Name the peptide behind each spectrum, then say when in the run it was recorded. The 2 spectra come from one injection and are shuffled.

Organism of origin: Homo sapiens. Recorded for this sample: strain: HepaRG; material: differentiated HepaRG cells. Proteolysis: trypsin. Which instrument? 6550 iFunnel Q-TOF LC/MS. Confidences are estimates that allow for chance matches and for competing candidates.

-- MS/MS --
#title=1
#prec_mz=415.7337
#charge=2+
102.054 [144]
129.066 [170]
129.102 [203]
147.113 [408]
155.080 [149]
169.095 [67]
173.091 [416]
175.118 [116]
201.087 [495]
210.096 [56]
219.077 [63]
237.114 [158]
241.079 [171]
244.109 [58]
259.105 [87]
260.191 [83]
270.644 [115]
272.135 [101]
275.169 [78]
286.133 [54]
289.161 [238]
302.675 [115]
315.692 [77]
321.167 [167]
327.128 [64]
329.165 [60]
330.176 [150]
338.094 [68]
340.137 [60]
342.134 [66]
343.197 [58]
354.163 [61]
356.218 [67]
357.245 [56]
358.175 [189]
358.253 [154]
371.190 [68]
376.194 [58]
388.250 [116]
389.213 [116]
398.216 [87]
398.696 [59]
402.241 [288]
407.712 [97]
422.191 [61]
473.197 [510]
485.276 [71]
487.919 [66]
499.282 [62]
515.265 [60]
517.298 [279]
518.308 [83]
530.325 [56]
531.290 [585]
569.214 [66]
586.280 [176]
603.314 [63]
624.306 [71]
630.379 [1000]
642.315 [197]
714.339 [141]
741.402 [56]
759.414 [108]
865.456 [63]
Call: AELEIQK
Confidence: fairly high, 95%
Fragment assignments:
630.379,y5
201.087,b2
173.091,a2
147.113,y1
517.298,y4
129.102,y1-H2O
102.054,imm E
388.250,y3
759.414,y6
275.169,y2
315.692,y5++
371.190,int EIQ
356.218,int LEI
499.282,y4-H2O
741.402,y6-H2O
Retention time: 14.0 min

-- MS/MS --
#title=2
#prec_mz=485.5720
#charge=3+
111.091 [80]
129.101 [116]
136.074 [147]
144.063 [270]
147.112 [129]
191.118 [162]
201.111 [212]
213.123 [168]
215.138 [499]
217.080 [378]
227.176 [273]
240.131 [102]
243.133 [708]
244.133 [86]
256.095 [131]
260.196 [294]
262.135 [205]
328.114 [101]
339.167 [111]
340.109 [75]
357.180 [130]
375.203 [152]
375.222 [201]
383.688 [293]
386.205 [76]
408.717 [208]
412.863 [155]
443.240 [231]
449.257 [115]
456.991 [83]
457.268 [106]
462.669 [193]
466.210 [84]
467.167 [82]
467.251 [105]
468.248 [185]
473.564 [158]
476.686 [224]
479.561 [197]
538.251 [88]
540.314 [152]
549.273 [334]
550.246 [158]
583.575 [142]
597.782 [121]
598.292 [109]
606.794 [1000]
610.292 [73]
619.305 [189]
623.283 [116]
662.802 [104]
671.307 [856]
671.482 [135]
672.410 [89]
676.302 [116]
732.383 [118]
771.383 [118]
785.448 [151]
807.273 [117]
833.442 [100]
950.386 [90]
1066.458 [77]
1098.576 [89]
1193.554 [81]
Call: LEDTYTNKDLDK
Confidence: high, 99%
Fragment assignments:
606.794,y10++
671.307,y11++
243.133,b2
215.138,a2
217.080,int DT
549.273,y9++
262.135,y2
375.222,y3
479.561,precursor-H2O+++
136.074,imm Y
147.112,y1
597.782,y10-H2O++
732.383,y6
129.101,y1-H2O
662.802,y11-NH3++
833.442,y7
244.133,y2-H2O
1193.554,b10
Retention time: 13.0 min